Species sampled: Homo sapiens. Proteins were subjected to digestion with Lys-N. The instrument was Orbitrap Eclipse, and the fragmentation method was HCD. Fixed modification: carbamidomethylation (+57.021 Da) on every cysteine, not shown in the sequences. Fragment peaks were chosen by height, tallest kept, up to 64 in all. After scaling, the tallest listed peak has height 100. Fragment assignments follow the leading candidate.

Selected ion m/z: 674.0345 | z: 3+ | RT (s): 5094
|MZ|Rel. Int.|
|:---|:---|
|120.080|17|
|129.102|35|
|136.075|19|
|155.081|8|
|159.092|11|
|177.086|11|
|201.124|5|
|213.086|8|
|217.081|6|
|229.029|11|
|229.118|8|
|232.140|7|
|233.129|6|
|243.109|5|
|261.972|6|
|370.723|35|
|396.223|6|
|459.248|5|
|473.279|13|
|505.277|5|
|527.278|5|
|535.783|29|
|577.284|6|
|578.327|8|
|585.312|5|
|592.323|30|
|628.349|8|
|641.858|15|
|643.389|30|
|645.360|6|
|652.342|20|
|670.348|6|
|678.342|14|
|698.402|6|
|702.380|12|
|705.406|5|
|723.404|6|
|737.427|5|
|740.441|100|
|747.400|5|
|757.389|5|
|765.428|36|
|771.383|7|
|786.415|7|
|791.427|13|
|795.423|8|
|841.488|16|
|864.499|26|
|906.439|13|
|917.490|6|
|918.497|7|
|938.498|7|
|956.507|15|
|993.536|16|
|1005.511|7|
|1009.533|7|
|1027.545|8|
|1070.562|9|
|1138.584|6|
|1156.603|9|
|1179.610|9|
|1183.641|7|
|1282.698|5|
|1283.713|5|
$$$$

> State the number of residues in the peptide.
Number of residues: 19.

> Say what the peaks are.
232.140 is y2 +GR, 473.279 is y4 +QI, 643.389 is y6 +GI, 740.441 is y7 +P, 370.723 is y7++, 841.488 is y8 +T, 956.507 is y9 +D, 1027.545 is y10 +A, 1156.603 is y11 +E, 505.277 is b5, 652.342 is b6 +F, 765.428 is b7 +I, 864.499 is b8 +V, 993.536 is b9 +E, 1179.610 is b11 +AD, 723.404 is y7-NH3, 938.498 is y9-H2O, 1009.533 is y10-H2O, 1138.584 is y11-H2O, 155.081 is int(PG), 201.124 is int(VE-CO), 217.081 is int(DT), 229.118 is int(VE), 396.223 is int(PGIQ), 120.080 is imm(F)

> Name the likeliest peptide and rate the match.
1) KAFTGFIVEADTPGIQIGR [high, 99%]

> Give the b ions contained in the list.
b5, b6, b7, b8, b9 and b11.

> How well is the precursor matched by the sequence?
The expected m/z is 674.0336, making the error +1.4 ppm.

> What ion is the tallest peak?
m/z 740.441, ion y7, the last 7 residues (PGIQIGR), charge 1+.